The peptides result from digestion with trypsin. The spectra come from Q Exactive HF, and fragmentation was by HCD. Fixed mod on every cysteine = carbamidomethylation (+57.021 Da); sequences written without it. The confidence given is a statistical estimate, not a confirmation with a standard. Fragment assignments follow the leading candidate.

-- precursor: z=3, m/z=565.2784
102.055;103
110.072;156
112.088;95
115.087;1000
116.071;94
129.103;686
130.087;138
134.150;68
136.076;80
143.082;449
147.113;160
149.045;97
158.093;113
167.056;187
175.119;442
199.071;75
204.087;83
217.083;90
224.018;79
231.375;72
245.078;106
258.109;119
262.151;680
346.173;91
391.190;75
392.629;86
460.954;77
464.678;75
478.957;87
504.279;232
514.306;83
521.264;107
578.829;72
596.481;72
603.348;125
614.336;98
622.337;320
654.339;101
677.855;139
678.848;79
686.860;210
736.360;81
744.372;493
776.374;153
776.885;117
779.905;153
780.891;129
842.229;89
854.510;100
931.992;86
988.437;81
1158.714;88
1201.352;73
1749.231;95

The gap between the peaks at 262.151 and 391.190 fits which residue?
The spacing of 129.039 matches glutamate (E), whose residue mass is 129.043.

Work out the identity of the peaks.
- y1, 175.119
- y2, 262.151
- y3, 391.190
- y4, 504.279
- y5, 603.348
- y11++, 654.339
- y13++, 776.374
- b2, 143.082
- b3, 258.109
- y1-NH3, 158.093
- y13-CH4SO++, 744.372
- a2, 115.087
- imm(E), 102.055
- imm(R-NH3), 112.088

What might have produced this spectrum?
AADESERGM(+15.99)KVIESR (prob. 99%)

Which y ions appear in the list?
y1, y2, y3, y4, y5, y11 and y13.